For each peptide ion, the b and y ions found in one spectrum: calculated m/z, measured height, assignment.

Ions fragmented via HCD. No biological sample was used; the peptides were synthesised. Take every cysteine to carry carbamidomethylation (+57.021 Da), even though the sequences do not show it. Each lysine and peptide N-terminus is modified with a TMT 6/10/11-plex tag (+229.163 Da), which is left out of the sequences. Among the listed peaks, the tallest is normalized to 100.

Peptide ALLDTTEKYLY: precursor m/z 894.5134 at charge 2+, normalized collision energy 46
- 301.207 ... 100 [b1]
- 414.291 ... 65 [b2]
- 527.375 ... 22 [b3]
- 642.402 ... 72 [b4]
- 665.903 ... 5 [b8++]
- 743.450 ... 12 [b5]
- 815.486 ... 5 [y4]
- 844.498 ... 9 [b6]
- 944.529 ... 3 [y5]
- 973.540 ... 10 [b7]
- 1045.577 ... 1 [y6]

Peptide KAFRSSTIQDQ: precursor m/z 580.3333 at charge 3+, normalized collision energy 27
- 147.076 ... 43 [y1]
- 262.103 ... 61 [y2]
- 294.218 ... 4 [b1++]
- 390.162 ... 11 [y3]
- 618.877 ... 14 [b7++]
- 675.419 ... 46 [b8++]
- 739.448 ... 100 [b9++]
- 796.962 ... 64 [b10++]

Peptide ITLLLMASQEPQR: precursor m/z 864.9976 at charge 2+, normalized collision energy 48
- 175.119 ... 77 [y1]
- 303.178 ... 7 [y2]
- 343.254 ... 94 [b1]
- 400.230 ... 90 [y3]
- 444.302 ... 100 [b2]
- 529.273 ... 5 [y4]
- 557.386 ... 72 [b3]
- 657.331 ... 3 [y5]
- 670.470 ... 67 [b4]
- 744.363 ... 5 [y6]
- 783.554 ... 34 [b5]
- 815.401 ... 5 [y7]
- 914.595 ... 7 [b6]
- 946.441 ... 5 [y8]
- 985.632 ... 3 [b7]
- 1059.525 ... 4 [y9]
- 1172.609 ... 3 [y10]
- 1285.693 ... 2 [y11]
- 1386.741 ... 3 [y12]

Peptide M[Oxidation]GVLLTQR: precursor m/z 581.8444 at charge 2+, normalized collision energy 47
- 175.119 ... 100 [y1]
- 303.178 ... 16 [y2]
- 365.235 ... 5 [y6++]
- 377.206 ... 3 [b1]
- 404.225 ... 11 [y3]
- 434.227 ... 5 [b2]
- 517.309 ... 9 [y4]
- 533.295 ... 15 [b3]
- 630.393 ... 13 [y5]
- 646.380 ... 12 [b4]
- 729.462 ... 4 [y6]
- 759.464 ... 2 [b5]
- 786.483 ... 51 [y7]

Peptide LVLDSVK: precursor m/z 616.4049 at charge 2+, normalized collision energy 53
- 343.254 ... 100 [b1]
- 376.276 ... 30 [y1]
- 442.323 ... 31 [b2]
- 475.344 ... 7 [y2]
- 555.407 ... 6 [b3]
- 562.376 ... 12 [y3]
- 670.434 ... 19 [b4]
- 677.403 ... 3 [y4]
- 757.466 ... 2 [b5]
- 790.487 ... 1 [y5]

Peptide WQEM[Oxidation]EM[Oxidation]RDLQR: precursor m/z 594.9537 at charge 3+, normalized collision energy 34
- 175.119 ... 85 [y1]
- 303.178 ... 9 [y2]
- 344.198 ... 12 [y5++]
- 416.262 ... 100 [y3]
- 417.716 ... 59 [y6++]
- 482.237 ... 4 [y7++]
- 531.289 ... 26 [y4]
- 544.308 ... 33 [b2]
- 555.755 ... 17 [y8++]
- 626.786 ... 4 [b7++]
- 673.351 ... 62 [b3]
- 684.306 ... 30 [y10++]
- 804.871 ... 15 [b10++]
- 820.386 ... 7 [b4]
- 949.429 ... 13 [b5]

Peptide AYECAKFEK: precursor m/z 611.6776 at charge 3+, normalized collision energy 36
- 301.207 ... 78 [b1]
- 376.276 ... 94 [y1]
- 464.271 ... 33 [b2]
- 505.318 ... 68 [y2]
- 540.845 ... 24 [y5++]
- 591.323 ... 60 [b6++]
- 593.313 ... 60 [b3]
- 620.860 ... 65 [y6++]
- 652.387 ... 72 [y3]
- 664.857 ... 17 [b7++]
- 685.381 ... 56 [y7++]
- 729.379 ... 67 [b8++]
- 753.344 ... 29 [b4]
- 766.913 ... 100 [y8++]
- 824.381 ... 25 [b5]
- 1009.645 ... 10 [y4]
- 1080.682 ... 9 [y5]
- 1181.639 ... 5 [b6]